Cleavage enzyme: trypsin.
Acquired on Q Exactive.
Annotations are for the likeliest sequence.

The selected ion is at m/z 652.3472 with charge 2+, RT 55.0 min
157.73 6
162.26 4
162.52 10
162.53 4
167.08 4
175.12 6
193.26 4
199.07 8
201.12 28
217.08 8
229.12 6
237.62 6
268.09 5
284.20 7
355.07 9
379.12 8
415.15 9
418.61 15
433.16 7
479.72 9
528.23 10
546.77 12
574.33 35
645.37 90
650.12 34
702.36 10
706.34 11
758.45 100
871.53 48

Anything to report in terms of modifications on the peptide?
Modifications to report: none.

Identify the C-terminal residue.
Arginine (R)

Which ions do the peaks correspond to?
175.12  y(1)
574.33  y(5)
645.37  y(6)
758.45  y(7)
871.53  y(8)
217.08  b(2)
433.16  b(4)
199.07  b(2)-18
415.15  b(4)-18
528.23  b(5)-18

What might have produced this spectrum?
ESSEIIASQALR
Certainty: 0.99

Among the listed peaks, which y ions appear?
y1, y5, y6, y7 and y8.

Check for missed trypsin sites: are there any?
Zero.

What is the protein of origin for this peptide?
Band 4.1-like protein 1 isoform X1 (LOC113098306, A0A6P6PF78, Carassius auratus), residues 1158 to 1169; number of other genes with the same peptide: 1.